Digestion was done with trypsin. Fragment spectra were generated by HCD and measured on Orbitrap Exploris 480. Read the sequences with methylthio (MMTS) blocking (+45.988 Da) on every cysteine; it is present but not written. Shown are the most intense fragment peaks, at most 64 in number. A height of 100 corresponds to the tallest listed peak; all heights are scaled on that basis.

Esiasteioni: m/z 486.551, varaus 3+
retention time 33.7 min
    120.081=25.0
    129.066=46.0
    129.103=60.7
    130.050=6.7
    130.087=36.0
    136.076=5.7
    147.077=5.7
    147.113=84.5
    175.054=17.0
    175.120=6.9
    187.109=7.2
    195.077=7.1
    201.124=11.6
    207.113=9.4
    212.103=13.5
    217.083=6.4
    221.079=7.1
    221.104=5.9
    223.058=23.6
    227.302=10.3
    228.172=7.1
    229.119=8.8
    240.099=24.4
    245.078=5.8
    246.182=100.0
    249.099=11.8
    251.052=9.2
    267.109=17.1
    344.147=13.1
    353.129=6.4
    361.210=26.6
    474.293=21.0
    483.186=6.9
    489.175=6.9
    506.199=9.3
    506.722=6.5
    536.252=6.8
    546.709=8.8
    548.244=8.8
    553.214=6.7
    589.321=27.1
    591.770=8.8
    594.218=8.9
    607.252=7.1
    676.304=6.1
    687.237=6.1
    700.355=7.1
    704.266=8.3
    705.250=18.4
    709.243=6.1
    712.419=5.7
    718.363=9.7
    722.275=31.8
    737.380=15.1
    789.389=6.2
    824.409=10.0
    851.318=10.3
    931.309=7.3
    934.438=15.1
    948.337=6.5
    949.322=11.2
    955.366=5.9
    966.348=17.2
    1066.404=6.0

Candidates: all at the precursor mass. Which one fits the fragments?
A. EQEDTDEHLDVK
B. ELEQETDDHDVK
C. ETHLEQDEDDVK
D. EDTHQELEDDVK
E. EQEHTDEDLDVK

E, namely EQEHTDEDLDVK. Compare the matched b and y ions: 5 for A, 3 for B, 3 for C, 6 for D and 8 for E.

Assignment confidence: confident, 99%
Fragment matches:
* 129.103 = y1-H2O
* 130.087 = y1-NH3
* 147.113 = y1
* 201.124 = internal DL-CO
* 217.083 = internal TD
* 228.172 = y2-H2O
* 229.119 = internal DL
* 240.099 = b2-H2O
* 245.078 = internal DE
* 246.182 = y2
* 249.099 = internal EH-H2O
* 267.109 = internal EH
* 344.147 = internal DLD
* 361.210 = y3
* 474.293 = y4
* 483.186 = internal EHTD
* 506.199 = b4-H2O
* 536.252 = y9^2+
* 589.321 = y5
* 591.770 = y10-H2O^2+
* 607.252 = b5-H2O
* 700.355 = y6-H2O
* 718.363 = y6
* 722.275 = b6-H2O
* 851.318 = b7-H2O
* 934.438 = y8
* 966.348 = b8-H2O